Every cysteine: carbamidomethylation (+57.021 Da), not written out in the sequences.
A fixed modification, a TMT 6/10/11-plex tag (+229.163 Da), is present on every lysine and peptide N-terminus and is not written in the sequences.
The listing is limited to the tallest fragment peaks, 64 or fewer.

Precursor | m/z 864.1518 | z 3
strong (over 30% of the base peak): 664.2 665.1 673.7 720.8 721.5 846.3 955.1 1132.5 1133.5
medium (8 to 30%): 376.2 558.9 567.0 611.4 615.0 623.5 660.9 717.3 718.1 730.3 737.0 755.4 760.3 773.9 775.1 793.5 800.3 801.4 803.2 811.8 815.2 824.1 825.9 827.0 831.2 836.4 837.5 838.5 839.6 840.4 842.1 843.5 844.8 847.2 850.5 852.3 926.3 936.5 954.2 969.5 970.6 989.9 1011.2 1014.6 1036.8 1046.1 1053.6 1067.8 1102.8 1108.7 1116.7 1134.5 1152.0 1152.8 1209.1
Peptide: VQATLQVFQTLPEENYLVLR (prob. 90%)
Modified residues: only the fixed ones
Molecular formula: C116[13C]4H193N28[15N]O34
Monoisotopic mass: 2589.4369 Da
Precursor error: -1.3 ppm
Explained intensity: 30%
Stretches of unproven order: V1-Q2, A3-V7, Q9-T10, P12-Y16, V18-R20
Fragment ions: 1132.5 [y9]; 567.0 [y9²⁺]; 623.5 [y10²⁺]; 811.8 [y13²⁺]; 1067.8 [y18²⁺]; 969.5 [b7]; 1116.7 [b8]; 730.3 [b11²⁺]; 1046.1 [b16²⁺]; 1102.8 [b17²⁺]; 611.4 [b4-H2O]; 673.7 [b10²⁺ or y11²⁺]; 970.6 [b7 isotope]; 1133.5 [y9 isotope]

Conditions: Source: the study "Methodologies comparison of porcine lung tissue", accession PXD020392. Sample source (organism): Sus scrofa domesticus. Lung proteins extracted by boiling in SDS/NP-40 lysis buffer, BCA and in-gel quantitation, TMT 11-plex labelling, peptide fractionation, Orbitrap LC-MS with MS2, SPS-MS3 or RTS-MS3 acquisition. Recorded for this sample: material: lung tissue; tmt mix: control and hydrogen sulfide inhalation lung samples; fraction: fraction 4. Proteins were digested with trypsin. Fragment spectra were generated by CID and measured on Orbitrap Fusion Lumos. Fragment m/z values are accurate only to about 0.5.